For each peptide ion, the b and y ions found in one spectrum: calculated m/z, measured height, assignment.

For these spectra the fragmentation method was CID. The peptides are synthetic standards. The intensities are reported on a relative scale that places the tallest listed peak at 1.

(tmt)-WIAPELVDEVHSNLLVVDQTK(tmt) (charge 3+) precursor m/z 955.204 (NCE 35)
360.708 / 0.01 "y4(2+)"
376.276 / 0.30 "y1"
410.242 / 0.01 "y5(2+)"
416.250 / 0.09 "b1"
459.777 / 0.04 "y6(2+)"
477.323 / 0.09 "y2"
516.319 / 0.01 "y7(2+)"
529.334 / 0.14 "b2"
600.371 / 0.25 "b3"
605.382 / 0.38 "y3"
629.882 / 0.04 "y9(2+)"
673.398 / 0.04 "y10(2+)"
697.423 / 0.04 "b4"
720.409 / 0.41 "y4"
741.927 / 0.15 "y11(2+)"
759.911 / 0.21 "b11(2+)"
791.462 / 0.12 "y12(2+)"
803.427 / 0.41 "b12(2+)"
819.477 / 0.64 "y5"
826.466 / 0.26 "b5"
855.983 / 0.12 "y13(2+)"
860.449 / 0.76 "b13(2+)"
913.497 / 0.19 "y14(2+)"
916.991 / 1.00 "b14(2+)"
918.546 / 0.79 "y6"
939.550 / 0.21 "b6"
963.031 / 0.05 "y15(2+)"
973.533 / 0.48 "b15(2+)"
1019.573 / 0.06 "y16(2+)"
1023.067 / 0.66 "b16(2+)"
1031.630 / 0.41 "y7"
1038.619 / 0.16 "b7"
1072.601 / 0.21 "b17(2+)"
1084.094 / 0.06 "y17(2+)"
1130.115 / 0.19 "b18(2+)"
1132.620 / 0.16 "y18(2+)"
1144.714 / 0.19 "y8"
1153.646 / 0.22 "b8"
1168.139 / 0.06 "y19(2+)"
1194.144 / 0.05 "b19(2+)"
1224.681 / 0.10 "y20(2+)"
1244.668 / 0.15 "b20(2+)"
1258.757 / 0.15 "y9"
1282.688 / 0.26 "b9"
1345.789 / 0.31 "y10"
1381.756 / 0.30 "b10"
1482.848 / 0.12 "y11"
1518.815 / 0.05 "b11"
1605.847 / 0.01 "b12"

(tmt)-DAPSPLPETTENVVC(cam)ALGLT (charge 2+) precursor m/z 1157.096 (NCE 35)
345.197 / 0.07 "b1"
403.255 / 0.04 "y4"
416.234 / 0.18 "b2"
474.292 / 0.07 "y5"
513.287 / 0.04 "b3"
600.319 / 0.27 "b4"
634.323 / 0.15 "y6"
733.391 / 0.16 "y7"
810.456 / 1.00 "b6"
832.460 / 0.11 "y8"
907.509 / 0.05 "b7"
946.503 / 0.36 "y9"
1036.551 / 0.27 "b8"
1075.545 / 0.16 "y10"
1137.599 / 0.36 "b9"
1176.593 / 0.04 "y11"
1238.647 / 0.09 "b10"
1367.689 / 0.27 "b11"
1481.732 / 0.22 "b12"
1503.736 / 0.40 "y14"
1580.801 / 0.27 "b13"
1616.820 / 0.02 "y15"
1679.869 / 0.42 "b14"
1713.873 / 0.07 "y16"
1839.900 / 0.07 "b15"
1897.958 / 0.09 "y18"
1968.995 / 0.07 "y19"

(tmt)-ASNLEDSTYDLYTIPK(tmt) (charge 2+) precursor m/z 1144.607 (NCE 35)
376.276 / 0.06 "y1"
388.239 / 0.01 "b2"
473.328 / 1.00 "y2"
502.282 / 0.06 "b3"
586.413 / 0.10 "y3"
615.366 / 0.08 "b4"
687.460 / 0.11 "y4"
744.409 / 0.13 "b5"
850.524 / 0.12 "y5"
859.436 / 0.52 "b6"
946.468 / 0.06 "b7"
963.608 / 0.24 "y6"
1047.516 / 0.07 "b8"
1078.635 / 0.05 "y7"
1210.579 / 0.06 "b9"
1241.698 / 0.04 "y8"
1325.606 / 0.46 "b10"
1342.746 / 0.03 "y9"
1429.778 / 0.19 "y10"
1438.690 / 0.16 "b11"
1544.805 / 0.05 "y11"
1601.753 / 0.18 "b12"
1673.847 / 0.02 "y12"
1702.801 / 0.10 "b13"
1786.931 / 0.02 "y13"
1815.885 / 0.19 "b14"
1988.006 / 0.01 "y15"

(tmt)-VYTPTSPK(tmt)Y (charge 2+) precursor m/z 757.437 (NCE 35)
329.239 / 0.35 "b1"
461.266 / 0.02 "y6(2+)"
492.302 / 0.41 "b2"
539.339 / 0.02 "y2"
593.350 / 0.65 "b3"
636.392 / 0.41 "y3"
666.900 / 0.52 "b8(2+)"
723.424 / 0.13 "y4"
791.450 / 0.07 "b5"
824.472 / 0.06 "y5"
878.482 / 0.17 "b6"
921.524 / 1.00 "y6"
1022.572 / 0.29 "y7"
1185.635 / 0.46 "y8"

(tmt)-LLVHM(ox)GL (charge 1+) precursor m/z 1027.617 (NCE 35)
336.159 / 0.02 "y3"
343.254 / 0.13 "b1"
456.338 / 0.34 "b2"
473.218 / 0.14 "y4"
555.407 / 0.86 "b3"
572.286 / 0.09 "y5"
685.370 / 0.32 "y6"
692.466 / 0.73 "b4"
839.501 / 0.58 "b5"
896.523 / 1.00 "b6"

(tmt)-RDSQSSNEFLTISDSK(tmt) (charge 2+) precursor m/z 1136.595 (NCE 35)
376.276 / 0.08 "y1"
386.271 / 0.04 "b1"
463.308 / 0.96 "y2"
501.298 / 0.16 "b2"
567.273 / 0.02 "b8(2+)"
578.335 / 0.06 "y3"
588.330 / 0.02 "b3"
640.807 / 0.02 "b9(2+)"
665.367 / 0.27 "y4"
691.872 / 0.01 "y10(2+)"
697.349 / 0.03 "b10(2+)"
716.389 / 0.04 "b4"
747.873 / 0.04 "b11(2+)"
778.451 / 0.12 "y5"
803.421 / 0.03 "b5"
804.415 / 0.03 "b12(2+)"
847.931 / 0.02 "b13(2+)"
879.498 / 0.26 "y6"
890.453 / 0.03 "b6"
905.444 / 0.31 "b14(2+)"
943.963 / 0.01 "y15(2+)"
948.960 / 0.04 "b15(2+)"
992.583 / 0.13 "y7"
1004.496 / 0.18 "b7"
1139.651 / 0.03 "y8"
1268.694 / 0.06 "y9"
1280.607 / 0.10 "b9"
1382.736 / 0.05 "y10"
1393.691 / 0.16 "b10"
1469.769 / 0.05 "y11"
1494.739 / 0.07 "b11"
1556.801 / 0.06 "y12"
1607.823 / 0.22 "b12"
1684.859 / 0.02 "y13"
1694.855 / 0.05 "b13"
1771.891 / 0.30 "y14"
1809.882 / 1.00 "b14"
1886.918 / 0.06 "y15"
1896.914 / 0.03 "b15"

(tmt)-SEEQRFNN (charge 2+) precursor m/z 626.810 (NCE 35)
247.104 / 0.02 "y2"
317.202 / 0.09 "b1"
339.670 / 0.03 "y5(2+)"
394.172 / 0.01 "y3"
404.191 / 0.02 "y6(2+)"
430.227 / 0.25 "b5(2+)"
446.245 / 0.25 "b2"
468.712 / 0.05 "y7(2+)"
503.761 / 0.14 "b6(2+)"
550.273 / 0.07 "y4"
560.783 / 0.33 "b7(2+)"
575.287 / 1.00 "b3"
678.332 / 0.26 "y5"
703.346 / 0.20 "b4"
807.374 / 0.16 "y6"
859.447 / 0.14 "b5"
936.417 / 0.07 "y7"
1006.516 / 0.06 "b6"

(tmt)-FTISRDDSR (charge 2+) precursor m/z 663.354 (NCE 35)
262.151 / 0.61 "y2"
377.239 / 0.15 "b1"
475.239 / 0.02 "y8(2+)"
478.286 / 0.02 "b2"
492.205 / 0.04 "y4"
532.782 / 0.05 "b7(2+)"
576.298 / 0.10 "b8(2+)"
591.370 / 0.02 "b3"
648.306 / 0.07 "y5"
735.338 / 0.02 "y6"
834.503 / 0.03 "b5"
949.530 / 0.22 "b6"
1064.557 / 1.00 "b7"
1151.589 / 0.04 "b8"

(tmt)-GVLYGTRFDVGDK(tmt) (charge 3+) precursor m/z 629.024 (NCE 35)
287.192 / 0.10 "b1"
376.276 / 0.58 "y1"
386.260 / 0.20 "b2"
455.248 / 0.02 "y6(2+)"
488.793 / 1.00 "b7(2+)"
491.303 / 0.06 "y2"
499.344 / 0.30 "b3"
533.298 / 0.04 "y7(2+)"
548.324 / 0.53 "y3"
562.327 / 0.35 "b8(2+)"
583.822 / 0.12 "y8(2+)"
612.333 / 0.10 "y9(2+)"
647.393 / 0.41 "y4"
662.407 / 0.27 "b4"
669.374 / 0.06 "b10(2+)"
693.864 / 0.07 "y10(2+)"
697.885 / 0.04 "b11(2+)"
719.429 / 0.14 "b5"
750.406 / 0.12 "y11(2+)"
755.399 / 0.50 "b12(2+)"
762.419 / 0.08 "y5"
799.941 / 0.07 "y12(2+)"
820.477 / 0.13 "b6"
909.488 / 0.07 "y6"
1238.673 / 0.02 "b9"

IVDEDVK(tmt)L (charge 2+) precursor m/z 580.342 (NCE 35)
213.160 / 0.08 "b2"
328.187 / 0.07 "b3"
352.231 / 0.03 "y4(2+)"
416.753 / 0.03 "y5(2+)"
457.229 / 0.16 "b4"
474.266 / 0.06 "y6(2+)"
489.360 / 0.56 "y2"
514.795 / 1.00 "b7(2+)"
523.800 / 0.42 "y7(2+)"
588.428 / 0.15 "y3"
671.325 / 0.28 "b6"
703.455 / 0.19 "y4"
832.498 / 0.09 "y5"
947.525 / 0.45 "y6"
1046.593 / 0.01 "y7"

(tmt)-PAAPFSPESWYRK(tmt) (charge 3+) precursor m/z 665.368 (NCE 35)
376.276 / 0.24 "y1"
398.260 / 0.23 "b2"
441.263 / 0.08 "y4(2+)"
469.297 / 0.39 "b3"
484.779 / 0.47 "y5(2+)"
532.377 / 0.03 "y2"
549.301 / 0.02 "y6(2+)"
566.350 / 0.08 "b4"
597.827 / 0.13 "y7(2+)"
641.343 / 0.13 "y8(2+)"
695.440 / 0.03 "y3"
713.418 / 0.08 "b5"
714.877 / 0.06 "y9(2+)"
763.404 / 1.00 "y10(2+)"
798.922 / 0.34 "y11(2+)"
800.450 / 0.29 "b6"
809.914 / 0.18 "b12(2+)"
834.441 / 0.11 "y12(2+)"
881.519 / 0.02 "y4"
897.503 / 0.02 "b7"
968.552 / 0.05 "y5"
1026.546 / 0.18 "b8"
1113.578 / 0.03 "b9"
1194.647 / 0.05 "y7"
1281.679 / 0.02 "y8"
1525.800 / 0.03 "y10"